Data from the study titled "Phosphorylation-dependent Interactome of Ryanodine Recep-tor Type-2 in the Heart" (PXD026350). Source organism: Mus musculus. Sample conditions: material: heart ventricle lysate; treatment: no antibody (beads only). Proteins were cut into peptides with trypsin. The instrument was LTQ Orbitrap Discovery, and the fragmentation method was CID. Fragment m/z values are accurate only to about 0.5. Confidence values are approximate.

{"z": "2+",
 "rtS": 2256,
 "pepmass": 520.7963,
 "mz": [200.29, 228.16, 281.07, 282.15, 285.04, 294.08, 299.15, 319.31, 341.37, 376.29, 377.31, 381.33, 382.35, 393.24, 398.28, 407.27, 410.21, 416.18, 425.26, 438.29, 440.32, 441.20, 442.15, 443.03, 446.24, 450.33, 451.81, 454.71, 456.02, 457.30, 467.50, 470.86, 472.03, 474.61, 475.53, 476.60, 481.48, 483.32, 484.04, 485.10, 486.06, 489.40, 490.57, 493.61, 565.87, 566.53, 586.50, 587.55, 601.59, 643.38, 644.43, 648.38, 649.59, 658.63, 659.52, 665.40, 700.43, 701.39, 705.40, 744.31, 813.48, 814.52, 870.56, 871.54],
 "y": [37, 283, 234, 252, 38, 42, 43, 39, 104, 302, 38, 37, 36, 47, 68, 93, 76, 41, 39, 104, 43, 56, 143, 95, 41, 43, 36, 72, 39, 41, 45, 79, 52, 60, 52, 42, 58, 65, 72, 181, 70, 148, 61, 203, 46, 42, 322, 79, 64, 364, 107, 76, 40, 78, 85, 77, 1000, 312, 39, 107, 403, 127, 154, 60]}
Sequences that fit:
  (cam)-LGLGGPIGSGR 70%
Assigned peaks:
ion	m/z
a2	200.29
b2	228.16
y3	319.31
b3	341.37
y4	376.29
y4 isotope	377.31
b4	398.28
y9(2+)	407.27
y5	489.40
y5 isotope	490.57
y6	586.50
y6 isotope	587.55
y7	643.38
y7 isotope	644.43
b7	665.40
y8	700.43
y8 isotope	701.39
y9	813.48
y9 isotope	814.52
y10	870.56
y10 isotope	871.54